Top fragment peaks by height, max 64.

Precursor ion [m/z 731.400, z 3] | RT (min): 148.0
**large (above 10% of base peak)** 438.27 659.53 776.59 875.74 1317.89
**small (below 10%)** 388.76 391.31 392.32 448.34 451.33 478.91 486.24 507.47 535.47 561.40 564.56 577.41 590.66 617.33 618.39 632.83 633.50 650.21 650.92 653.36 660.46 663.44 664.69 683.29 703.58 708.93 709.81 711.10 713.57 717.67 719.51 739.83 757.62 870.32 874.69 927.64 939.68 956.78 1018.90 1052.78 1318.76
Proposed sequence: (tmtpro)-DGSVLVPPALQSYLGTDR
Certainty: 0.99
Formula: C91[13C]7H159N23[15N]2O31 | Calculated monoisotopic mass: 2191.1809 Da | Explained intensity: 76% | Cleavages seen: 4 of 17 | From protein: Serine--tRNA ligase, mitochondrial (SARS2, Q9NP81) | Protein positions: 472-489 | Protein's organism: Homo sapiens | Precursor neutral mass: 2191.178 Da | Residues whose order the peaks leave open: D1-V4, P7-L14, G15-R18
Annotation: 438.27 [b6++], 448.34 [y4], 618.39 [b10-H2O++], 659.53 [y12++], 663.44 [b4], 708.93 [y13++], 776.59 [b5], 875.74 [b6], 1317.89 [y12], 1318.76 [y12 M+1]

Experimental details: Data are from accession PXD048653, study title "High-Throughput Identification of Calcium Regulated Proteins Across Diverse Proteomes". Organism of origin: Homo sapiens. The sample: strain: HEK293T; material: cell lysate, soluble fraction after heating; treatment: thermal gradient 42-62 °C (PISA). Cleavage enzyme: trypsin. For these measurements the instrument was Orbitrap Eclipse and fragmentation was done by CID. Fragment tolerance: 0.5 m/z.